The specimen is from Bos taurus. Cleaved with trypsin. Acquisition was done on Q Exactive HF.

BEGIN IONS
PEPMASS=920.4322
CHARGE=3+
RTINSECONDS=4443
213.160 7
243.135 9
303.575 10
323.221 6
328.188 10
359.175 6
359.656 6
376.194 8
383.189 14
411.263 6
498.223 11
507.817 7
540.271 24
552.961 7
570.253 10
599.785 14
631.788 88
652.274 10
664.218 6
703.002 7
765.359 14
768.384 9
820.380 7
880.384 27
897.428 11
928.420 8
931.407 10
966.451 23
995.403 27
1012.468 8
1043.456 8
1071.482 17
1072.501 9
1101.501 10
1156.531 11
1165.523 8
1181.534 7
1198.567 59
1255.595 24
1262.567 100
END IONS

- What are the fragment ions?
  376.194 = y3 | 652.274 = y5 | 765.359 = y6 | 383.189 = y6 2+ | 880.384 = y7 | 995.403 = y8 | 1165.523 = y10 | 1262.567 = y11 | 631.788 = y11 2+ | 213.160 = b2 | 328.188 = b3 | 768.384 = b7 | 897.428 = b8 | 1071.482 = b9 | 1255.595 = b11 | 359.175 = y3-NH3 | 931.407 = y8-CH4SO | 1198.567 = y11-CH4SO | 599.785 = y11-CH4SO 2+ | 243.135 = int. LE | 498.223 = int. PGLDD | 570.253 = int. PNTQE

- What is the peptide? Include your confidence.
  1. VLDPNTQEC(pam)LALEPGLDDIM(ox)ENSR, almost certain